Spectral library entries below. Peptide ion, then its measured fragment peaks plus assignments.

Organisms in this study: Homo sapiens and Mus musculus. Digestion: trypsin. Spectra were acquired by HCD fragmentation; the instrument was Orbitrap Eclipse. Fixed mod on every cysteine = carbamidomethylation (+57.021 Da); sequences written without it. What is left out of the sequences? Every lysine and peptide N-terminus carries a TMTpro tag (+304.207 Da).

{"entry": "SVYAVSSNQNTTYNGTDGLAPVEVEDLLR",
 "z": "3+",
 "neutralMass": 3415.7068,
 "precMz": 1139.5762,
 "peaks": {"123.839": 2, "136.075": [11, "Imm-Y"], "140.276": 2, "145.221": 2, "155.935": 3, "158.108": 3, "169.133": [9, "int(PV-CO)"], "173.392": 3, "175.119": [18, "y1"], "177.654": 3, "180.300": 3, "181.463": 4, "181.477": 100, "181.494": 2, "181.536": 3, "197.128": [10, "int(PV)"], "203.760": 3, "225.609": 3, "229.118": [5, "int(VE)"], "230.170": 5, "237.123": 4, "271.176": [4, "y2-NH3"], "278.847": 3, "281.123": 3, "288.203": [3, "y2"], "305.214": [3, "tag ion"], "326.171": [13, "int(PVE)"], "375.373": 3, "392.246": [20, "b1"], "397.209": [4, "int(APVE)"], "401.287": [26, "y3"], "411.133": 4, "413.249": 3, "417.283": 3, "425.240": [5, "int(PVEV)"], "463.319": [7, "a2"], "490.771": 4, "491.315": [19, "b2"], "499.287": [4, "y4-NH3"], "516.314": [12, "y4"], "591.206": 4, "626.384": [7, "a3"], "654.378": [37, "b3"], "669.312": [4, "int(PVEVED)"], "697.418": [5, "a4"], "725.414": [49, "b4"], "744.425": [10, "y6"], "796.487": [6, "a5"], "800.156": 3, "824.483": [36, "b5"], "873.466": [8, "y7"], "893.503": [5, "b6-H2O"], "911.515": [11, "b6"], "1025.982": 3, "1059.291": 3, "1069.587": [40, "y9"], "1112.588": [7, "b8"], "1181.765": 4, "1240.643": [4, "b9"], "1310.726": [15, "y12"], "1337.674": [4, "b10-NH3"], "1341.339": 4, "1584.828": 4}}
Match probability: 0.99

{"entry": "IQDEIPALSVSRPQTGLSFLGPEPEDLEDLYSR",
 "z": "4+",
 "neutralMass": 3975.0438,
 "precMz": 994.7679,
 "peaks": {"120.081": [27, "Imm-F"], "136.076": [7, "Imm-Y"], "141.102": [9, "int(PA-CO)"], "155.081": [21, "int(GP)"], "158.092": [4, "y1-NH3"], "169.097": [22, "int(PA)"], "175.119": [17, "y1"], "181.473": 24, "181.480": 22, "199.108": [31, "int(PE-CO)"], "201.123": [6, "int(LS)"], "207.113": 4, "209.092": [4, "int(PE-H2O)"], "226.119": [6, "int(PQ)"], "227.066": [4, "int(DE-H2O)"], "227.103": [28, "int(PE)"], "229.118": [4, "int(DL)"], "230.170": 5, "233.180": 4, "245.077": [9, "int(DE)"], "245.124": [7, "y2-NH3"], "256.129": 5, "262.151": [10, "y2"], "282.181": [8, "int(IPA)"], "284.124": [9, "int(GPE)"], "305.215": [15, "tag ion"], "342.130": [34, "int(PED)"], "351.203": 6, "358.161": [8, "int(DEI)"], "369.213": [7, "int(PALS)"], "390.304": [20, "a1"], "408.188": [6, "y3-NH3"], "418.299": [44, "b1"], "425.214": [14, "y3"], "427.220": 4, "453.162": 7, "455.214": [7, "int(DEIP)"], "473.187": [4, "int(DLED)"], "538.299": [62, "y4"], "546.357": [20, "b2"], "584.257": [6, "int(PEDLE)"], "618.791": [12, "y10++"], "636.300": [4, "y5-NH3"], "653.325": [23, "y5"], "661.384": [50, "b3"], "681.271": 3, "699.283": [12, "int(PEDLED)"], "711.414": 5, "719.389": 8, "762.431": [17, "a4"], "782.368": [17, "y6"], "789.424": 4, "790.426": [100, "b4"], "807.463": [7, "b12++"], "809.426": 3, "875.515": [12, "a5"], "895.451": [43, "y7"], "903.510": [57, "b5"], "926.504": 4, "933.485": 9, "985.546": 4, "999.052": [8, "b16++"], "1000.562": [4, "b6"], "1010.478": [29, "y8"], "1042.099": 4, "1055.593": [6, "b17++"], "1071.600": [6, "b7"], "1085.613": 5, "1090.106": [10, "b18-H2O++"], "1099.110": [11, "b18++"], "1118.562": 4, "1121.509": [6, "y9-H2O"], "1139.520": [16, "y9"], "1158.647": 8, "1172.645": [4, "b19++"], "1173.145": [8, "b19++ isotope"], "1179.681": 6, "1218.565": [4, "y10-H2O"], "1219.558": [5, "y10-NH3"], "1229.686": 4, "1236.573": [92, "y10"], "1258.199": 4, "1266.715": 4, "1276.698": 10, "1295.714": 3, "1347.604": [5, "y11-H2O"], "1365.614": [4, "y11"], "1366.616": [5, "y11 isotope"], "1413.784": 11, "1441.782": 4, "1462.667": [22, "y12"], "1519.688": [25, "y13"], "1526.868": 10, "1537.776": 3, "1554.861": 4, "1611.884": 4, "1612.884": 7, "1633.773": 3, "1656.906": 4, "1810.993": 3}}
Match probability: 0.99